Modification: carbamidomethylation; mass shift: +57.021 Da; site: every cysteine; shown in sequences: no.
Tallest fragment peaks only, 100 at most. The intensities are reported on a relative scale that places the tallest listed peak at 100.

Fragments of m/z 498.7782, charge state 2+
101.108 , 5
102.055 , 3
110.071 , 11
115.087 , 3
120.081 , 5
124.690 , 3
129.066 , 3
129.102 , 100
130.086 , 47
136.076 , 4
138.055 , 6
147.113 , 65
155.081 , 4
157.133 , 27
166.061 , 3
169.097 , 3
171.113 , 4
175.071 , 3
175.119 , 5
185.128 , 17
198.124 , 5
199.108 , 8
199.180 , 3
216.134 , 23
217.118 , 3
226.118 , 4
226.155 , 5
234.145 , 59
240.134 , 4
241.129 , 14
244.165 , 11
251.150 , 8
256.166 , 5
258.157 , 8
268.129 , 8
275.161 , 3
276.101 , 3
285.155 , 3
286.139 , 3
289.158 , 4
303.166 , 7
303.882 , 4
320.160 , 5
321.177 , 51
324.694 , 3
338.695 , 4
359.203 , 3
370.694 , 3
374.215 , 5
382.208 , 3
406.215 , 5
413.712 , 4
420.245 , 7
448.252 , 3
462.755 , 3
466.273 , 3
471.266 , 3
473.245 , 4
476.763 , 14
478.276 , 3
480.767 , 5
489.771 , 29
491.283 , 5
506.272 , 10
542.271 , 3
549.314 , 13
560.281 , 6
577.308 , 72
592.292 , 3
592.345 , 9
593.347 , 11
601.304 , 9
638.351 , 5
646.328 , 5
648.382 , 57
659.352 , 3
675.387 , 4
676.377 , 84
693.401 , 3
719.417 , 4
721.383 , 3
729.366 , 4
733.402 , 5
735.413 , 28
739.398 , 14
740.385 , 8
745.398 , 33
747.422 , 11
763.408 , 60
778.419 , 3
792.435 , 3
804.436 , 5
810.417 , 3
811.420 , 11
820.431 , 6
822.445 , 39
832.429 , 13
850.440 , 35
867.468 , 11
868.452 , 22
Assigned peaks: imm. K at 101.11 | imm. F at 120.08 | y1-H2O at 129.10 | y1-NH3 at 130.09 | y1 at 147.11 | int(AV) at 171.11 | int(SS) at 175.07 | y2-H2O at 216.13 | y2-NH3 at 217.12 | y2 at 234.15 | b2-NH3 at 241.13 | b2 at 258.16 | b5 2+ at 289.16 | y3-H2O at 303.17 | int(TFA) at 320.16 | y3 at 321.18 | b6 2+ at 338.70 | b3 at 359.20 | b7 2+ at 382.21 | y4 at 420.25 | y8 2+ at 448.25 | a4 at 478.28 | prec-H2O 2+ at 489.77 | y5 at 491.28 | b4 at 506.27 | a5 at 549.31 | b5-NH3 at 560.28 | b5 at 577.31 | y6 at 638.35 | a6 at 648.38 | b6-NH3 at 659.35 | b6 at 676.38 | y7-H2O at 721.38 | a7 at 735.41 | y7 at 739.40 | b7-H2O at 745.40 | b7 at 763.41 | a8 at 822.45 | b8-H2O at 832.43 | b8 at 850.44
Suggested sequence: TRTFAVSSK
How sure: confident, 99%
Also possible: none close
Theoretical neutral mass: 995.5400 Da | Backbone bonds with an ion: 8 of 8 | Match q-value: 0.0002 | Precursor neutral mass: 995.542 Da | Stretches of unproven order: none

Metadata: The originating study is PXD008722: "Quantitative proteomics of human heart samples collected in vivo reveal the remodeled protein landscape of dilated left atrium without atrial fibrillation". In terms of species, the sample is from Homo sapiens. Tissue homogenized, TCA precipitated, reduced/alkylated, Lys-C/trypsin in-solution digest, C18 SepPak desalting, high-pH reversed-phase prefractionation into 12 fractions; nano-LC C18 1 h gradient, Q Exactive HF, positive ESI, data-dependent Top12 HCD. Protease for the digest: trypsin. Spectra were acquired by HCD fragmentation.